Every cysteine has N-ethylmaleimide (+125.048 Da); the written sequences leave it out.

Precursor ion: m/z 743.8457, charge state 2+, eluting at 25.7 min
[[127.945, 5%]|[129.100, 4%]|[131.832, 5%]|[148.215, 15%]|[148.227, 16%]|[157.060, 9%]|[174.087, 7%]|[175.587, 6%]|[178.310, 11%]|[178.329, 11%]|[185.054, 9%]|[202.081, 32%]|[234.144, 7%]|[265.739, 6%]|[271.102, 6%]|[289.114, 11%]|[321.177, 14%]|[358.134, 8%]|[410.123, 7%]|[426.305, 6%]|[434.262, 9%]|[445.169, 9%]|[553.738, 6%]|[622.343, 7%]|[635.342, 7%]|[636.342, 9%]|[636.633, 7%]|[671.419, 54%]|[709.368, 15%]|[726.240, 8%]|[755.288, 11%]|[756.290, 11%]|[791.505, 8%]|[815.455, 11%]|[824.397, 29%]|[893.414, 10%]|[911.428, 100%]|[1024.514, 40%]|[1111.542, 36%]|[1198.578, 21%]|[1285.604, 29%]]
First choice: SNSSSISDSSTLSSK
Probability: 0.99
Mods: none
Elemental formula: C57H99N17O29
Precursor error: -1.8 ppm
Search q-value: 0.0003
Measured neutral mass: 1485.677 Da
Order not fixed by the main ion series: S1-N2, S10-T11, S14-K15
What each peak is: 129.100 = y1-H2O; 174.087 = a2; 185.054 = b2-NH3; 202.081 = b2; 234.144 = y2; 271.102 = b3-H2O; 289.114 = b3; 321.177 = y3; 358.134 = b4-H2O; 434.262 = y4; 445.169 = b5-H2O; 622.343 = y6; 709.368 = y7; 824.397 = y8; 893.414 = y9-H2O; 911.428 = y9; 1024.514 = y10; 1111.542 = y11; 1198.578 = y12; 1285.604 = y13

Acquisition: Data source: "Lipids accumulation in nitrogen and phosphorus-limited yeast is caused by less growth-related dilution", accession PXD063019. Species in the dataset: Yarrowia lipolytica and Rhodotorula toruloides. Digestion was done with trypsin. Acquired with HCD fragmentation.